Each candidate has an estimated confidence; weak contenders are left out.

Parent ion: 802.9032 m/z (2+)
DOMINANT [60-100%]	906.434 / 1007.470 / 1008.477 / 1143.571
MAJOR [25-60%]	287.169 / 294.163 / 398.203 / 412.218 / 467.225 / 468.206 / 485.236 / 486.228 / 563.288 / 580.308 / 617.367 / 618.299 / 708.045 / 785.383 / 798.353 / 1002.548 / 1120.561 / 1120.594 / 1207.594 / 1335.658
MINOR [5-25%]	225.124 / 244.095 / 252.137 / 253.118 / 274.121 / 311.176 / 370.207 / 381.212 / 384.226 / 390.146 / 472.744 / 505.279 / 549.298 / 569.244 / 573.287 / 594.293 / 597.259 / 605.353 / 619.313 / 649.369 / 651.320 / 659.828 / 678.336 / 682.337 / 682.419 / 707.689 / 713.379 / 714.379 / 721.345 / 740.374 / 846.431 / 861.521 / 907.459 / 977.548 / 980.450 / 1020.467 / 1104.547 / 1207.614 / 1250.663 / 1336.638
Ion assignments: 617.367 [y5]; 906.434 [y7 +C[+71.0371]D]; 1007.470 [y8 +T]; 1120.561 [y9 +L]; 1207.594 [y10 +S]; 1335.658 [y11 +Q]; 398.203 [b3 +[+27.9949]-QLQ]; 485.236 [b4 +S]; 714.379 [y6-H2O]; 659.828 [y11-NH3^2+]; 252.137 [b2-H2O]; 253.118 [b2-NH3]; 467.225 [b4-H2O]; 468.206 [b4-NH3]; 580.308 [b5-H2O]; 682.337 [b6-NH3]; 370.207 [a3]; 1008.477 [y8 isotope]
Putative peptide: [+27.9949]-QLQSLTC[+71.0371]DLESLR, 85%
Monoisotopic mass: 1603.7876 Da
Precursor error: +2.7 ppm
Intensity explained: 42%
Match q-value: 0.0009
Precursor neutral mass: 1603.792 Da

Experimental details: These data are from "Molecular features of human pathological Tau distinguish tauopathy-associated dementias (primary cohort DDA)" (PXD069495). Species: Homo sapiens. The sample: material: cerebral cortex; clinical group: chronic traumatic encephalopathy; extract: sarkosyl-insoluble fraction. Proteolysis: trypsin. Mass spectrometer used: timsTOF Pro.